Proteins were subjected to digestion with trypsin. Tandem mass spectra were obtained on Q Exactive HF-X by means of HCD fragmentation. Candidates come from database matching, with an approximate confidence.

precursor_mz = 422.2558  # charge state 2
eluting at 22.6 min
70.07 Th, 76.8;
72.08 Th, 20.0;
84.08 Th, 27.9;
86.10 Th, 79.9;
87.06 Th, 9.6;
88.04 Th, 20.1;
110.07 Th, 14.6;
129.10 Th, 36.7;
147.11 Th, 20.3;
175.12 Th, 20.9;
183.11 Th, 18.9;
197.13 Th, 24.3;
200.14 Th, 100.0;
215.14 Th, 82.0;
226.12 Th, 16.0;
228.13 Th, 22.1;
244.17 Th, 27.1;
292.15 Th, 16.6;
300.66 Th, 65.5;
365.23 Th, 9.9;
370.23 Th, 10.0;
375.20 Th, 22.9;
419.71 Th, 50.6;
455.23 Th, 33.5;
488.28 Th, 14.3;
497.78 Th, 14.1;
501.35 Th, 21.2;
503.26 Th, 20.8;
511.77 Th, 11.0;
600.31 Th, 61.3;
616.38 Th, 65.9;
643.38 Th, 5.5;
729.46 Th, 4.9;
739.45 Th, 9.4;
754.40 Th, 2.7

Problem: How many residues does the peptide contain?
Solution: Residues: 7.

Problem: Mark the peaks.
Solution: 72.08: imm. V; 84.08: imm. K-NH3; 86.10: imm. L/I; 87.06: a1; 88.04: imm. D; 129.10: y1-H2O; 147.11: y1; 200.14: a2; 228.13: b2; 365.23: y6^2; 501.35: y4; 616.38: y5; 729.46: y6

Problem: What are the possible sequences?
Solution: NLDVVRK - 0.95

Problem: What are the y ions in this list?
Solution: y1, y4, y5 and y6.